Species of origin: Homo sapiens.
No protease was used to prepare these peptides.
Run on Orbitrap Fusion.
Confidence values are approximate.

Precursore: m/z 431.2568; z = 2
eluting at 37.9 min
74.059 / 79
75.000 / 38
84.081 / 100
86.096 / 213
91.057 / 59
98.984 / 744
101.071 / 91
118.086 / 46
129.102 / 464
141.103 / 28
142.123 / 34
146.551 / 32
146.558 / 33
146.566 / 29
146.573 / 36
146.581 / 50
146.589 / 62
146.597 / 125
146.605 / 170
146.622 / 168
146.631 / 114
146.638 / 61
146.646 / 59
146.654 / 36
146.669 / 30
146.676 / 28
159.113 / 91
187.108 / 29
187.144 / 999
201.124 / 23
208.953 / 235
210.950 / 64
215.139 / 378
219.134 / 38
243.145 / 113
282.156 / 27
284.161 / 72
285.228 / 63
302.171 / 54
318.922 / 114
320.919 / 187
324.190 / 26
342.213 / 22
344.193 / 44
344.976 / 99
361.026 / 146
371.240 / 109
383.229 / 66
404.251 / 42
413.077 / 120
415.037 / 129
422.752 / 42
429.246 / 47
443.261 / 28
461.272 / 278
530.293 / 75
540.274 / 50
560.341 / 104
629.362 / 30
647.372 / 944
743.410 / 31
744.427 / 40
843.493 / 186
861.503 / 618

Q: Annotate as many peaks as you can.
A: y1 118.086, y2 219.134, y4 404.251, y5 461.272, y6 560.341, y7 647.372, y7++ 324.190, b2 215.139, b3 302.171, b8 744.427, y2-H2O 201.124, y5-H2O 443.261, y7-H2O 629.362, b3-H2O 284.161, b4-H2O 383.229, a1 74.059, a2 187.144, p 861.503, int GGK 243.145, int VGGK 342.213, int GGKT 344.193, immonium K-NH3 84.081, immonium L/I 86.096

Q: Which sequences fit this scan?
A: TLSVGGKTV
Conf.: 0.99

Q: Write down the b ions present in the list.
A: b2, b3 and b8.

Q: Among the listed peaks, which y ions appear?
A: y1, y2, y4, y5, y6 and y7.